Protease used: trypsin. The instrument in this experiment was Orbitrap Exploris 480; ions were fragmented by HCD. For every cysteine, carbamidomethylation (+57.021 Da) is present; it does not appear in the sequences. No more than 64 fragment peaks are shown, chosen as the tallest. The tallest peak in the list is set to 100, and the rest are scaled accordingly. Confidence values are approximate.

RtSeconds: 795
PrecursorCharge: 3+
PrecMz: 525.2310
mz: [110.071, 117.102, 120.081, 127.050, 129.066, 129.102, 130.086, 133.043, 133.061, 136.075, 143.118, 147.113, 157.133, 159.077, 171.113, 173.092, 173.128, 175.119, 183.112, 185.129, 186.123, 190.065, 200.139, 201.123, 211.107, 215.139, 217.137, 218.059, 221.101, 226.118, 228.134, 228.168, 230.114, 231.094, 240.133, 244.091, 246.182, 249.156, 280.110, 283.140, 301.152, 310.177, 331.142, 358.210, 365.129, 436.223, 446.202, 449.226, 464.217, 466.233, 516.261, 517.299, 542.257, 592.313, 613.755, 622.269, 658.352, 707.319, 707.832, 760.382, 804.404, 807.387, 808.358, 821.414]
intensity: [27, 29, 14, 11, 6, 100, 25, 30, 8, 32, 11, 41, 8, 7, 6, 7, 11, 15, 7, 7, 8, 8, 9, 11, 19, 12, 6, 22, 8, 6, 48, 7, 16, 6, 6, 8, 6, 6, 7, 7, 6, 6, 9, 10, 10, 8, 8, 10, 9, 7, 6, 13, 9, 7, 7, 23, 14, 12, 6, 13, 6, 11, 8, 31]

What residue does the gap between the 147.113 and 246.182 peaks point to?
They sit 99.069 apart, and that matches valine (V) (residue mass 99.068).

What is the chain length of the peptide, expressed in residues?
15 residues in total.

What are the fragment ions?
147.113 -> y1 +K | 246.182 -> y2 +V | 517.299 -> y5 +PSS | 760.382 -> y8 +GGE | 449.226 -> y9(2+) +H | 542.257 -> y11(2+) +GE | 622.269 -> y12(2+) +C | 707.319 -> y14(2+) +GI | 218.059 -> b2 +CG | 331.142 -> b3 +I | 129.102 -> y1-H2O | 130.086 -> y1-NH3 | 228.168 -> y2-H2O | 613.755 -> y12-NH3(2+) | 133.043 -> a1 | 190.065 -> a2 | 244.091 -> int. GGE | 110.071 -> imm H

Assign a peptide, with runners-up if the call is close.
{"CGICGEHGGEPSSVK": 0.99}

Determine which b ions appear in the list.
b2 and b3.

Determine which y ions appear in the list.
y1, y2, y5, y8, y9, y11, y12 and y14.

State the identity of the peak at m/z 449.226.
The peak at m/z 449.226 belongs to y9(2+), i.e. the last 9 residues (HGGEPSSVK), charge 2+.